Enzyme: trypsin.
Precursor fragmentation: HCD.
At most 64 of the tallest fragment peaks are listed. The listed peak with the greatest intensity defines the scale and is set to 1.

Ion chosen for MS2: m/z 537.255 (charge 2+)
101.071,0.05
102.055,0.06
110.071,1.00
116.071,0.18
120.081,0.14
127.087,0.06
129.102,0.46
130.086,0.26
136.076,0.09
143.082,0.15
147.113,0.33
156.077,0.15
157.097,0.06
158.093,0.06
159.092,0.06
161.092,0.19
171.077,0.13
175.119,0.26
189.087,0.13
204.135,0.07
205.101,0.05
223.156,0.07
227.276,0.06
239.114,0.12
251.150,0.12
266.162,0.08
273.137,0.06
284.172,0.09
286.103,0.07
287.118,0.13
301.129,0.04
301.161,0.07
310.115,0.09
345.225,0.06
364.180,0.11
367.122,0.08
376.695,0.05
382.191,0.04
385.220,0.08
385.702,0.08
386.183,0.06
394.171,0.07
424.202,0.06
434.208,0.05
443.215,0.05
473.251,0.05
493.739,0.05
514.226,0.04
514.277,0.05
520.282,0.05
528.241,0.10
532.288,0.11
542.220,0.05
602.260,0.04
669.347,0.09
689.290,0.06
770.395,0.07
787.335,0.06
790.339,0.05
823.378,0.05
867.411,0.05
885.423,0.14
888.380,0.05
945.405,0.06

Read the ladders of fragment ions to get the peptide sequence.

The precursor is at m/z 537.255, its charge is 2+, and its neutral mass is 1072.495 Da.

y-ion ladder, read starting at the C-terminus, from H2O plus a proton (19.018):
y1 147.113: +128.095 = K
y2 284.172: +137.059 = H
y3 385.220: +101.048 = T
y4 532.288: +147.068 = F
y5 669.347: +137.059 = H
y6 770.395: +101.048 = T
y7 885.423: +115.028 = D
From: last y ion; to: whole peptide (MH+); difference: 188.08 = tentatively G + M, or S + T, order unknown

b series, N-terminal end first, starting from the mass of a proton (1.007):
b2 189.087: +188.080 = tentatively G + M, or S + T, order unknown
b 542.220: +353.133 = an open gap
b 689.290: +147.070 = F
b 790.339: +101.049 = T
Between the last b ion and the whole peptide (MH+ - H2O): 265.15 = tentatively H + K, order unknown

These singly charged ions give only part of the sequence: [188.080 Da]DTHFTHK.

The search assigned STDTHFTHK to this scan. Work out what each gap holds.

- ST: calculated 188.080, observed 188.080
The peptide's calculated mass is 1072.494 Da.

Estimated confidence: very strong
Interpreted peaks: 110.07 [immonium H], 120.08 [immonium F], 129.10 [y1-H2O], 130.09 [y1-NH3], 147.11 [y1], 161.09 [a2], 171.08 [b2-H2O], 189.09 [b2], 239.11 [int. TH], 266.16 [y2-H2O], 284.17 [y2], 286.10 [b3-H2O], 376.70 [y6-H2O++], 385.22 [y3], 385.70 [y6++], 386.18 [int. THF], 434.21 [y7-H2O++], 443.22 [y7++], 493.74 [y8++], 514.23 [a5], 514.28 [y4-H2O], 532.29 [y4], 542.22 [b5], 669.35 [y5], 689.29 [b6], 770.40 [y6], 790.34 [b7], 867.41 [y7-H2O], 885.42 [y7]